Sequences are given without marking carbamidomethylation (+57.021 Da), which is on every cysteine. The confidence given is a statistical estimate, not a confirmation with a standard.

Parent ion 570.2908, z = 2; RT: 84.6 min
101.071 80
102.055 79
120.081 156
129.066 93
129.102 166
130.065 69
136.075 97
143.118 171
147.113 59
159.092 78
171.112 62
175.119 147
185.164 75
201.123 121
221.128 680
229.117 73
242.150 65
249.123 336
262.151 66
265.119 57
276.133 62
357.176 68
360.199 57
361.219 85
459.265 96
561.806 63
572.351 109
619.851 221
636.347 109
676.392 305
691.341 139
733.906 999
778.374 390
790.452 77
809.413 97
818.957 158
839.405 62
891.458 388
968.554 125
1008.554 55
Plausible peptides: {"TFLSGIENMK": 0.90}
Modified residues: none | Theoretical neutral mass: 1138.5692 Da | Mass error: -1.9 ppm | Cleavages seen: 4 of 9 | Observed mass: 1138.567 Da | Order not fixed by the main ion series: T1-F2, G5-M9
Ion assignments: 147.113 (y1), 691.341 (y6), 778.374 (y7), 891.458 (y8), 249.123 (b2), 129.102 (y1-H2O), 221.128 (a2), 102.055 (immonium E), 120.081 (immonium F)
Probable co-eluting peptide: AGIDLNRPGLEIVNAR, 3+, precursor 569.99. Ions: 129.066 (b2), 175.119 (y1), 242.150 (b3), 357.176 (b4), 360.199 (y3), 459.265 (y4), 572.351 (y5), 968.554 (y9)

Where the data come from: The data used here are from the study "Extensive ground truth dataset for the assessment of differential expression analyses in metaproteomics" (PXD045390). Peptides were produced with trypsin as the protease. The fragmentation method was HCD, and the measurements were made on Orbitrap Exploris 480.